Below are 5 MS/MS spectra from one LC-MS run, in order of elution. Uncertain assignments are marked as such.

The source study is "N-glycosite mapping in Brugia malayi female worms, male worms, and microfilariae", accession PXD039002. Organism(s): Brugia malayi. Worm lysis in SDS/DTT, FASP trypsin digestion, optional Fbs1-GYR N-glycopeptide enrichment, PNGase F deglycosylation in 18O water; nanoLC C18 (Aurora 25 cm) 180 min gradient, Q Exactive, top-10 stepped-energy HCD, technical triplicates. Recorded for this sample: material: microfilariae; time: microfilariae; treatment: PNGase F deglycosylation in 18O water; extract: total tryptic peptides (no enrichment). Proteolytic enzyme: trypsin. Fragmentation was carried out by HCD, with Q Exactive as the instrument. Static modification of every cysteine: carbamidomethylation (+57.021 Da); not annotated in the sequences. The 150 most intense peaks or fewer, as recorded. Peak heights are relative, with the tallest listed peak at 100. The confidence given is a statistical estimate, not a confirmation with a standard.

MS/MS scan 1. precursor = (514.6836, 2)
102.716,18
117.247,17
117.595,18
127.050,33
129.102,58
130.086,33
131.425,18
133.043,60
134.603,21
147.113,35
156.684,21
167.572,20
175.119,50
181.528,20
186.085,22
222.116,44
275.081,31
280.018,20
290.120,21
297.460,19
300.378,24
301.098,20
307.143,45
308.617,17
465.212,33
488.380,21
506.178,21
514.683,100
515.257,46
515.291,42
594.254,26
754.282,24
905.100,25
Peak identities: -
Candidate: unidentified

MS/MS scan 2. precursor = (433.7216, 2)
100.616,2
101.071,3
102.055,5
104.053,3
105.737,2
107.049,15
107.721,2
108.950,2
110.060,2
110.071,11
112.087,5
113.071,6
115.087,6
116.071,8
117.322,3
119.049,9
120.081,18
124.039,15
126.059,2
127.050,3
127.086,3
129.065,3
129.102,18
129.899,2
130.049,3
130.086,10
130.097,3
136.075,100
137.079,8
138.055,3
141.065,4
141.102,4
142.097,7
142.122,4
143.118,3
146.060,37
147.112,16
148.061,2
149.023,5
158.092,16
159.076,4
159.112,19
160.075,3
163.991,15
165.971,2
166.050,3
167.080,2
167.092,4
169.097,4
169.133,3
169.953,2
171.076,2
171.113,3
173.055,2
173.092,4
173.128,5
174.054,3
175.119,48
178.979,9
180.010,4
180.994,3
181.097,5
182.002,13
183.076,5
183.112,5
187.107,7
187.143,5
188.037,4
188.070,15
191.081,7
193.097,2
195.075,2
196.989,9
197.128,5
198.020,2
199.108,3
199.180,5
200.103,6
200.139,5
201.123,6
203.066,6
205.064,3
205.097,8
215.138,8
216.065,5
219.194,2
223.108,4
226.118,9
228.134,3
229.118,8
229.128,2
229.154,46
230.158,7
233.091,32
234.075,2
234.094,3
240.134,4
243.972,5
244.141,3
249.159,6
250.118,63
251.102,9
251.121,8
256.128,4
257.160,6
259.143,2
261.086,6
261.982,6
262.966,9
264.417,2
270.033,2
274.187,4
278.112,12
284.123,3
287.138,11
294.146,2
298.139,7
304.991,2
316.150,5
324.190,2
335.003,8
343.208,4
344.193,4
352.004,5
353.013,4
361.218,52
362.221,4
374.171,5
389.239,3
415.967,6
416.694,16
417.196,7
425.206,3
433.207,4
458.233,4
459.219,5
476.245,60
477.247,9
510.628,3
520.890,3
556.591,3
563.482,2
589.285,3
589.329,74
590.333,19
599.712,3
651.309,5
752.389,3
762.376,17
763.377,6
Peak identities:
136.08	imm(Y)
589.33	y5
250.12	a2
476.25	y4
361.22	y3
175.12	y1
590.33	y5 isotope
159.11	internal SV-CO
158.09	y1-NH3
278.11	b2
477.25	y4 isotope
229.12	internal LD
251.12	a2 isotope
137.08	imm(Y) isotope
298.14	internal LDS-H2O
187.11	internal SV
257.16	y2-NH3
261.09	b2-NH3
201.12	internal LD-CO
203.07	internal DS
374.17	b3-NH3
316.15	internal LDS
112.09	imm(R-NH3)
459.22	y4-NH3
458.23	y4-H2O
274.19	y2
362.22	y3 isotope
344.19	y3-NH3
169.10	internal SV-H2O
343.21	y3-H2O
752.39	y6
425.21	parent-NH3^2
Candidate: NYLDSVR (confidence 90%)
Modified residues: none; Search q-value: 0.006; Residues the ladder does not order: none

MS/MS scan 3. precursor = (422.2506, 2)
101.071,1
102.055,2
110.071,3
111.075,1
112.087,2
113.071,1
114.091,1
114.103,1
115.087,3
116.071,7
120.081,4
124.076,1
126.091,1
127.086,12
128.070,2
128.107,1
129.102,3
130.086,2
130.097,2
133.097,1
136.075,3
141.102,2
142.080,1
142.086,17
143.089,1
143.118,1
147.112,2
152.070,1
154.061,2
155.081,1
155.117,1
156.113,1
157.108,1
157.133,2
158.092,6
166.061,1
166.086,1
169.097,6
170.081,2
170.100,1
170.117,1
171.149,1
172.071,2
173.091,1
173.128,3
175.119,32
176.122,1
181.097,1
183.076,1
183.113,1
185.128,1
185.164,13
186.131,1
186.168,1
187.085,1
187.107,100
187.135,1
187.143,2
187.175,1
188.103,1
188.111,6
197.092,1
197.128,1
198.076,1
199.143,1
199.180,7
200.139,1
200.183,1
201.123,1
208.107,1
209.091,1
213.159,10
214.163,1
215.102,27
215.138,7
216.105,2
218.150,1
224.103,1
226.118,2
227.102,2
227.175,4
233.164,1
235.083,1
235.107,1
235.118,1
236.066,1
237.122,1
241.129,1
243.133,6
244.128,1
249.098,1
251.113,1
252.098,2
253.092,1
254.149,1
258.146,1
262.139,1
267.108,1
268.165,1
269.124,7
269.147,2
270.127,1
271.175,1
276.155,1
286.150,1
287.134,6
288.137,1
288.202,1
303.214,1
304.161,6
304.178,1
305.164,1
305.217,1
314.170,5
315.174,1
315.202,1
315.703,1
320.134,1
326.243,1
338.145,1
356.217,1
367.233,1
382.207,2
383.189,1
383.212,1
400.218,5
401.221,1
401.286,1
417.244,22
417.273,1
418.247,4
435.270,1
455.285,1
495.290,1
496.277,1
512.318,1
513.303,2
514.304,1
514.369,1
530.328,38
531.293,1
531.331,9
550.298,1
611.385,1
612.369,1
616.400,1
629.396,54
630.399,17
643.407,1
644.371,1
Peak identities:
187.11	a2
629.40	y5
530.33	y4
175.12	y1
215.10	b2
417.24	y3
630.40	y5 isotope
185.16	internal VL-CO
213.16	internal VL
531.33	y4 isotope
215.14	internal LE-CO
199.18	internal LL-CO
243.13	internal LE
158.09	y1-NH3
304.16	y2
287.13	y2-NH3
400.22	y3-NH3
314.17	b3
418.25	y3 isotope
227.18	internal LL
102.06	imm(E)
513.30	y4-NH3
216.11	b2 isotope
112.09	imm(R-NH3)
176.12	y1 isotope
157.11	y1-H2O
612.37	y5-NH3
326.24	internal VLL
171.15	internal VV-CO
288.14	y2-NH3 isotope
214.16	internal VL isotope
186.17	internal VL-CO isotope
401.22	y3-NH3 isotope
305.16	y2 isotope
286.15	y2-H2O
197.09	b2-H2O
315.17	b3 isotope
356.22	internal LLE
611.39	y5-H2O
200.18	internal LL-CO isotope
512.32	y4-H2O
455.29	internal VLLE
315.20	y5^2
514.30	y4-NH3 isotope
199.14	internal VV
Candidate: DVVLLER (confidence 80%)

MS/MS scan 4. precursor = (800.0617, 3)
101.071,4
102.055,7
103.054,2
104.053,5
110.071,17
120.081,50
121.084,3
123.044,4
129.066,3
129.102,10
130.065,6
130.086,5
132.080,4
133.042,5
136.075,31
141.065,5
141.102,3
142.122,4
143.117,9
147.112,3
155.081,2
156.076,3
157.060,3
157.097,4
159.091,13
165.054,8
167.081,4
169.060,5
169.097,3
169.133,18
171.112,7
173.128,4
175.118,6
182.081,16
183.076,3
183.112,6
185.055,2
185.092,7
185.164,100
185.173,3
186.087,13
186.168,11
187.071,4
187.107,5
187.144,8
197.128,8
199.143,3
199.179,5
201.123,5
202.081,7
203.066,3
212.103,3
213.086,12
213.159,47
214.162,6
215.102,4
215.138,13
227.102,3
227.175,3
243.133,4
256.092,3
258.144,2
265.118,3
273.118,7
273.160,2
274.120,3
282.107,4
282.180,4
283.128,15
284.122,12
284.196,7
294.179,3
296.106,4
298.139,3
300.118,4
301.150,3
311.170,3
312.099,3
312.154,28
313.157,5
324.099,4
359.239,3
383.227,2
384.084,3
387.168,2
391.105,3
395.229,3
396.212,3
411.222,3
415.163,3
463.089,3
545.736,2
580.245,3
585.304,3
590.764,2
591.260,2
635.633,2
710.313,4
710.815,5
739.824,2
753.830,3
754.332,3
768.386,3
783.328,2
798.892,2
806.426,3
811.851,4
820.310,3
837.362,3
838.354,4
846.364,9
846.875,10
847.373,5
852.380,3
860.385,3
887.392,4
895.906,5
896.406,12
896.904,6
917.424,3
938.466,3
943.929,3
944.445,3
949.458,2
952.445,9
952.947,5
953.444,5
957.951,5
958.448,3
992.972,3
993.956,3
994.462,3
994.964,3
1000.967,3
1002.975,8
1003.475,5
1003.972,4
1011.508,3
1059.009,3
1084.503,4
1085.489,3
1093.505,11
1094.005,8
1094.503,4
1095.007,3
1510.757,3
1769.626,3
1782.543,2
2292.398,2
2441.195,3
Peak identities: -
Candidate: none found

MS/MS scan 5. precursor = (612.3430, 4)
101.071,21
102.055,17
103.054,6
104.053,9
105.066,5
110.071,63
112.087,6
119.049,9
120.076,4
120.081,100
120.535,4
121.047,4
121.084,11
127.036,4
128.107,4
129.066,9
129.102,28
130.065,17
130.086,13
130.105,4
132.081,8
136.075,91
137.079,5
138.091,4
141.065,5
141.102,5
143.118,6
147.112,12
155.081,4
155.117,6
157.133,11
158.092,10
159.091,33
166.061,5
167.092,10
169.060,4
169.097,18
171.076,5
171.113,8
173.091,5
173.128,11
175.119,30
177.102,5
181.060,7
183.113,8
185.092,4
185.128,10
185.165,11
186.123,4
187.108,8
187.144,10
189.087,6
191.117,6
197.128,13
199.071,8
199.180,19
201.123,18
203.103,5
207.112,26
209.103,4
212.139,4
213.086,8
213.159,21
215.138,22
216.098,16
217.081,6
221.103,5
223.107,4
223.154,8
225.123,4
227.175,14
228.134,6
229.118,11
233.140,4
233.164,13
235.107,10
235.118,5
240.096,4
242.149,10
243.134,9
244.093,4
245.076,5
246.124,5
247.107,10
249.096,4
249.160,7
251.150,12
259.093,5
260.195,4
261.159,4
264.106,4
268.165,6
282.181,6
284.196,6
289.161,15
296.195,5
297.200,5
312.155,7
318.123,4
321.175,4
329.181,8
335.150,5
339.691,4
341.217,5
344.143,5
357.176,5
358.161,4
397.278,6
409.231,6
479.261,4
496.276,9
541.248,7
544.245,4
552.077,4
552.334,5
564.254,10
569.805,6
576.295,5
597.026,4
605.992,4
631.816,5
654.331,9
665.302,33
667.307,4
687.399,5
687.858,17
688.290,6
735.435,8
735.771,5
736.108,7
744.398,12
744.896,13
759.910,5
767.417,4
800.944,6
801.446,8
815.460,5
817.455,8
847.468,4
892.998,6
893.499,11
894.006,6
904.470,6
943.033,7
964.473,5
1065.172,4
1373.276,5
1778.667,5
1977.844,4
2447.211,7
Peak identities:
136.08	imm(Y)
110.07	imm(H)
175.12	y1
207.11	a2
101.07	imm(Q)
687.86	y11^2
102.06	imm(E)
289.16	y2
744.90	y12^2 isotope
744.40	y12^2
893.50	y15^2 isotope
235.11	b2
158.09	y1-NH3
654.33	y5
329.18	internal SQL
801.45	y13^2 isotope
541.25	y4
800.94	y13^2
112.09	imm(R-NH3)
894.01	y15^2 2nd isotope
904.47	y7
893.00	y15^2
284.20	internal LVA
397.28	internal LVAL
137.08	imm(Y) isotope
341.22	internal QLV
767.42	y6
479.26	internal LLHD
358.16	internal IDE
Candidate: AYSQLVALLIIDEIHLLHDNR (confidence 98%)
Modified residues: none; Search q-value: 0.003; Protein match: U5 small nuclear ribonucleoprotein 200 kDa helicase (Bma-snrp-200, A0A0H5S2Y0); Residues the ladder does not order: A1-Y2, S3-V6, A7-L8, I11-I14, H18-D19